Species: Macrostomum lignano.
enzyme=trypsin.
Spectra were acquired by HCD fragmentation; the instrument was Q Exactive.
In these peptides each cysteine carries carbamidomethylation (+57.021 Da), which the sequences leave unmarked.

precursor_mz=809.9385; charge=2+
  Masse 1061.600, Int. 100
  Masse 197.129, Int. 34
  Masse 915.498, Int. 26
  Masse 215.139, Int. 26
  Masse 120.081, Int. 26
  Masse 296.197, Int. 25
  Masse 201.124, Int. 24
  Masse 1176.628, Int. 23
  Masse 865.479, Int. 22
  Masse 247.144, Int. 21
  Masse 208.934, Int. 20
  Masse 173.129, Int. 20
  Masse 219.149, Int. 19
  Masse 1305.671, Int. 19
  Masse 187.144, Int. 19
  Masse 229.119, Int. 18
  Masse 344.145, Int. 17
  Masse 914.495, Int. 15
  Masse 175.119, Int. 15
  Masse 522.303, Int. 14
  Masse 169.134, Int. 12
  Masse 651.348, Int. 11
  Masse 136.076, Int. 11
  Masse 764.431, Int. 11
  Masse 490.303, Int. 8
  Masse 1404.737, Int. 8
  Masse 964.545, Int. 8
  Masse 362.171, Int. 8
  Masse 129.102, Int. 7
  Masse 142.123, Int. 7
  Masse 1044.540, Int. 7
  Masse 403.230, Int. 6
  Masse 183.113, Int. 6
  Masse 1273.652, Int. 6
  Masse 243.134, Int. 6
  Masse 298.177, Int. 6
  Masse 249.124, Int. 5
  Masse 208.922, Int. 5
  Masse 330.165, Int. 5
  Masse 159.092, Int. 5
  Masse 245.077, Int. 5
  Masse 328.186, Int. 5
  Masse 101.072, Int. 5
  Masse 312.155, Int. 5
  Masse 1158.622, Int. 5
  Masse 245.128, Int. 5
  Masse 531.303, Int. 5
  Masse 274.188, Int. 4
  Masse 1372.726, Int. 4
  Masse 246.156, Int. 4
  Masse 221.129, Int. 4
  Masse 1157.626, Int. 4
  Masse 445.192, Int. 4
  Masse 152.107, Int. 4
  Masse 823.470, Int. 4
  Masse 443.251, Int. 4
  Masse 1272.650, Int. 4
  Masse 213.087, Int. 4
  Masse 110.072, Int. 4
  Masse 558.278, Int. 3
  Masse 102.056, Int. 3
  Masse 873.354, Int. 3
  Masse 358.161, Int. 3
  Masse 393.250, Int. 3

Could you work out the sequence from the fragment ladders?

Taking the precursor at m/z 809.9385 with its charge of 2+, we get a neutral mass of 1617.862 Da.

y ladder as read from the C-terminus, with water plus a proton (19.018) as the base:
y1 175.119: +156.101 = R
y2 246.156: +71.037 = A
y4 522.303: +276.147 = a gap that may be L/I + Y (this step gives no order)
y5 651.348: +129.045 = E
y6 764.431: +113.083 = L/I
y7 865.479: +101.048 = T
y8 964.545: +99.066 = V
y9 1061.600: +97.055 = P
y10 1176.628: +115.028 = D
y11 1305.671: +129.043 = E
y12 1404.737: +99.066 = V
What is left from the last y ion to MH+: 214.13 = a gap that may be L/I + T (this step gives no order)

b series, reading in from the N-terminus, initial value a proton (1.007):
b2 215.139: +214.132 = a gap that may be L/I + T (this step gives no order)
b4 443.251: +228.112 = a gap that may be D + L/I, or E + V, or M + P (this step gives no order)
b5 558.278: +115.027 = D

Combined: <214.132>VEDPVTLE<276.147>AR. These steps give only the mass of each gap. I and L are not distinguished.

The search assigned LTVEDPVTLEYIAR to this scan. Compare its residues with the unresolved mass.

214.132 Da is LT, whose residues add up to 214.132.
276.147 Da is YI, whose residues add up to 276.147.
Whole peptide: calculated 1617.861 Da, measured 1617.862.

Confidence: 0.99
Peak identities:
| m/z | ion |
|---|---|
| 102.056 | E immonium |
| 136.076 | Y immonium |
| 173.129 | int(TV-CO) |
| 175.119 | y1 |
| 183.113 | int(TV-H2O) |
| 187.144 | a2 |
| 197.129 | b2-H2O |
| 201.124 | int(TV) |
| 213.087 | int(DP) |
| 215.139 | b2 |
| 229.119 | int(VE) |
| 243.134 | int(LE) |
| 245.077 | int(ED) |
| 246.156 | y2 |
| 296.197 | b3-H2O |
| 298.177 | int(PVT) |
| 312.155 | int(DPV) |
| 330.165 | int(TVE) |
| 344.145 | int(VED) |
| 443.251 | b4 |
| 445.192 | int(TVED) |
| 522.303 | y4 |
| 531.303 | y9++ |
| 558.278 | b5 |
| 651.348 | y5 |
| 764.431 | y6 |
| 865.479 | y7 |
| 964.545 | y8 |
| 1061.600 | y9 |
| 1158.622 | y10-H2O |
| 1176.628 | y10 |
| 1305.671 | y11 |
| 1404.737 | y12 |